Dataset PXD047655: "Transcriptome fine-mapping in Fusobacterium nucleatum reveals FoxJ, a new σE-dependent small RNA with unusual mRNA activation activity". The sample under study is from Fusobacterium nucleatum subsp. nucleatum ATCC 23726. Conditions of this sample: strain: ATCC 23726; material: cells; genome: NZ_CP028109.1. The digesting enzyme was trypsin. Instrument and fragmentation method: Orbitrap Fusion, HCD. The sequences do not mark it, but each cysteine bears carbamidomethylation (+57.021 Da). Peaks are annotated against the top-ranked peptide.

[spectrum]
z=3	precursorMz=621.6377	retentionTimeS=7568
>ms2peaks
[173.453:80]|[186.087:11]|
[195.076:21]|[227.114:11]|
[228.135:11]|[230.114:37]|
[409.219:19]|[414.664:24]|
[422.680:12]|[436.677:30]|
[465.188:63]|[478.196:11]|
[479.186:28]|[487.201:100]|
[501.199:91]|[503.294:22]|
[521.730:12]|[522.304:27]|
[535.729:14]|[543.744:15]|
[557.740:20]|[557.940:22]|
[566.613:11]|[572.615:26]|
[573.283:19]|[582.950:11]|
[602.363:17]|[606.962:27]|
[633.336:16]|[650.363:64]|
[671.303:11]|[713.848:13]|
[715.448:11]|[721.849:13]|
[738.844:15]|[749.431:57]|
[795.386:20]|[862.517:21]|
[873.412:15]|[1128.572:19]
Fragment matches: 650.363 is y5+, 749.431 is y6+, 230.114 is b2+, 522.304 is y4+, 862.517 is y7+, 409.219 is y3+, 573.283 is b5+, 633.336 is y5-NH3+
What it could be:
1) TQLETFNELVQLSRF + a calcium ion in place of two protons (+37.947 Da) (site open) (90%)
From protein: 2-hydroxyglutaryl-CoA dehydratase D-component (hgdB, D5RC19)
Protein positions: 368-382
Organism: Fusobacterium nucleatum
Neutral mass: 1861.891 Da